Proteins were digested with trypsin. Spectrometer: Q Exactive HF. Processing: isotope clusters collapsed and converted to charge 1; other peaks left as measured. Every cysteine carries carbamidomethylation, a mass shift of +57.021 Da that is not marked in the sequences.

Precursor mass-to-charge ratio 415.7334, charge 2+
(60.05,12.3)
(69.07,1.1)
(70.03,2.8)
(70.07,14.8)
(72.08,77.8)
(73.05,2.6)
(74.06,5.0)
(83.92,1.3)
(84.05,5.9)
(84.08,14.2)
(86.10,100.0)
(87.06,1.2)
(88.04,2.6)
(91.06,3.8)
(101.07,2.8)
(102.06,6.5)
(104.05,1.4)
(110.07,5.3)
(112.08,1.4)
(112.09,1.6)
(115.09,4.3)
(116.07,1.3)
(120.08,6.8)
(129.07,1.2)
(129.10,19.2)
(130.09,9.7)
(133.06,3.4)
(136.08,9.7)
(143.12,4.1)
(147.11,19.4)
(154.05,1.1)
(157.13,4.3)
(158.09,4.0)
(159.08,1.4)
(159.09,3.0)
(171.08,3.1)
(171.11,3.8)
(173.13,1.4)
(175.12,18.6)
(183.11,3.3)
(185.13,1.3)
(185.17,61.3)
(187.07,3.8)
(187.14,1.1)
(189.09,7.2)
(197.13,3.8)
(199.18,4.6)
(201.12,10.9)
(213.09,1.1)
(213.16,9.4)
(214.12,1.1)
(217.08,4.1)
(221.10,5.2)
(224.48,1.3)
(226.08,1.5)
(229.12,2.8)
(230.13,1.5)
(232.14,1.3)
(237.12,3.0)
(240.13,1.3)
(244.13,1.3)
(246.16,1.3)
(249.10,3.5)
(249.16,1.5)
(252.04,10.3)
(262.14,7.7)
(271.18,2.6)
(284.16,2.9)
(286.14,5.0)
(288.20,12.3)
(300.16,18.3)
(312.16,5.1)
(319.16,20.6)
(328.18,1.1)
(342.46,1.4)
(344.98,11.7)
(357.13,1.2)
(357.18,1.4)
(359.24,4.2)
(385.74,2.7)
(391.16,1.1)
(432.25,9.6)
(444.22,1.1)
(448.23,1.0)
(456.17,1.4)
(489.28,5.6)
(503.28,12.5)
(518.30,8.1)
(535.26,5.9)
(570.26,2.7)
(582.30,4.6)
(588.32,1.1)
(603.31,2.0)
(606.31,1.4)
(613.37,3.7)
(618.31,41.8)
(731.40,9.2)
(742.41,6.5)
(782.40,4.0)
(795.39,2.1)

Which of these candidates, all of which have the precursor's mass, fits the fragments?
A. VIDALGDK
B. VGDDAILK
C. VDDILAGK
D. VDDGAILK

Best fit: A
Matched b and y fragment ions: 9 for A, 2 for B, 2 for C and 2 for D.

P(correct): 99%
Interpreted peaks:
| m/z | ion |
|---|---|
| 147.11 | y1 +K |
| 262.14 | y2 +D |
| 319.16 | y3 +G |
| 432.25 | y4 +L |
| 503.28 | y5 +A |
| 618.31 | y6 +D |
| 731.40 | y7 +I |
| 213.16 | b2 +VI |
| 328.18 | b3 +D |
| 129.10 | y1-H2O |
| 130.09 | y1-NH3 |
| 244.13 | y2-H2O |
| 185.17 | a2 |
| 143.12 | int LG-CO |
| 157.13 | int AL-CO |
| 159.08 | int DA-CO |
| 171.11 | int LG |
| 185.13 | int AL |
| 187.07 | int DA |
| 201.12 | int ID-CO |
| 229.12 | int ID |
| 286.14 | int LGD |
| 300.16 | int IDA |
| 357.18 | int DALG |
| 72.08 | V immonium |
| 84.08 | K-NH3 immonium |
| 86.10 | L/I immonium |
| 88.04 | D immonium |